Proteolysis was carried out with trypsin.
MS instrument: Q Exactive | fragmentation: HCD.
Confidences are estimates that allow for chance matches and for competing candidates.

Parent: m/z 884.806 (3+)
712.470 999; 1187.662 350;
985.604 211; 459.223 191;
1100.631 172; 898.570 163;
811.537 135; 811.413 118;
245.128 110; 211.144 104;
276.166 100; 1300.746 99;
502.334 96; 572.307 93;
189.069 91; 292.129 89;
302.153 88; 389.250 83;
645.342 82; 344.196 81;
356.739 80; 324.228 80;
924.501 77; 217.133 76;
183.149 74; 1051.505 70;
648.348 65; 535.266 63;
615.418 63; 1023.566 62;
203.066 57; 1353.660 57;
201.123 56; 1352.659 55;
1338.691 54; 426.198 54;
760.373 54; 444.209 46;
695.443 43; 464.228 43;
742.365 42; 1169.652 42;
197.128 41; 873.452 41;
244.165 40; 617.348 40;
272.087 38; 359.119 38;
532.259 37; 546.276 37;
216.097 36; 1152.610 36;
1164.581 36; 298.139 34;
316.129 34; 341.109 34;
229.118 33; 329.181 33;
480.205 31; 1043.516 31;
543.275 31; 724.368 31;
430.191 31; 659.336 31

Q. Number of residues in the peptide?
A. Number of residues: 24.

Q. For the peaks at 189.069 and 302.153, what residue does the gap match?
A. The gap equals 113.084 and corresponds to leucine or isoleucine (L/I), which has a residue mass of 113.084.

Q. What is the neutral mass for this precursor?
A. 2651.396 Da, from (m/z − 1.00728) × 3.

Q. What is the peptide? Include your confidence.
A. MGIPFVDLSTYQISDSSVPLLITR [firm]

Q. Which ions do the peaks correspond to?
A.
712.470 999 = y6; 1187.662 350 = y11;
985.604 211 = y9; 459.223 191 = PFVD internal;
1100.631 172 = y10; 898.570 163 = y8;
811.537 135 = y7; 811.413 118 = none;
245.128 110 = PF internal; 211.144 104 = IP internal;
276.166 100 = y2; 1300.746 99 = y12;
502.334 96 = y4; 572.307 93 = PFVDL internal;
189.069 91 = b2; 292.129 89 = YQ internal;
302.153 88 = b3; 389.250 83 = y3;
645.342 82 = b6; 344.196 81 = PFV internal;
356.739 80 = y6²⁺; 324.228 80 = PLL internal;
924.501 77 = none; 217.133 76 = PF-CO internal;
183.149 74 = IP-CO internal; 1051.505 70 = none;
648.348 65 = none; 535.266 63 = none;
615.418 63 = y5; 1023.566 62 = none;
203.066 57 = SD internal; 1353.660 57 = b12 M+1;
201.123 56 = LS internal; 1352.659 55 = b12;
1338.691 54 = none; 426.198 54 = none;
760.373 54 = b7; 444.209 46 = none;
695.443 43 = y6-NH3; 464.228 43 = none;
742.365 42 = b7-H2O; 1169.652 42 = y11-H2O;
197.128 41 = VP internal; 873.452 41 = b8;
244.165 40 = none; 617.348 40 = a6;
272.087 38 = none; 359.119 38 = none;
532.259 37 = none; 546.276 37 = b5;
216.097 36 = none; 1152.610 36 = none;
1164.581 36 = none; 298.139 34 = none;
316.129 34 = none; 341.109 34 = none;
229.118 33 = DL internal; 329.181 33 = none;
480.205 31 = STYQ internal; 1043.516 31 = b10-H2O;
543.275 31 = none; 724.368 31 = none;
430.191 31 = none; 659.336 31 = PFVDLS internal
Another precursor seems to contribute: SGAIDVIVIDSVAALVPK, charge 2, m/z 884.02; its peaks: 216.097 = b3 | 244.165 = y2 | 329.181 = b4 | 444.209 = b5 | 543.275 = b6